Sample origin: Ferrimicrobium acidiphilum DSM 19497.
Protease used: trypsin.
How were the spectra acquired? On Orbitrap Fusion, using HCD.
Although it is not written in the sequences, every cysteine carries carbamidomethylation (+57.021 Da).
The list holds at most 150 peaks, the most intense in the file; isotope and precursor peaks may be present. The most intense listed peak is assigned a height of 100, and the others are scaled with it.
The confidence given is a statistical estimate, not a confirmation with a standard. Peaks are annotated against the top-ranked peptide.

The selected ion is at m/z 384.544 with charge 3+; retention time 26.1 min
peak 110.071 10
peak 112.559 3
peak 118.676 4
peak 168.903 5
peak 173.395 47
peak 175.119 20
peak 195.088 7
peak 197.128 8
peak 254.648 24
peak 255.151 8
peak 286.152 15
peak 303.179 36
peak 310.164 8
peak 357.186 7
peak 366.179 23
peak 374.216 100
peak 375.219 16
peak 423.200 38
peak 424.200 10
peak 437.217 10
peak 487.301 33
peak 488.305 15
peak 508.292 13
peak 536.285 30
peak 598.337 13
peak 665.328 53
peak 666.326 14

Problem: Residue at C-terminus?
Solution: R = arginine.

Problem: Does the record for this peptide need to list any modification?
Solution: No modifications to list.

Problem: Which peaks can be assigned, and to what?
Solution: y1 175.119, y2 303.179, y3 374.216, y4 487.301, b3 366.179, b4 423.200, b5 536.285, b6 665.328, y2-NH3 286.152, y3-NH3 357.186, y5-H2O 598.337, a5 508.292, HG internal 195.088, HGIE internal 437.217, imm H 110.071, y3 13C 375.219, b4 13C 424.200, y4 13C 488.305, b6 13C 666.326

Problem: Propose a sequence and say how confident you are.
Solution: DLHGIELAQR
How sure: near certain
Also possible: none found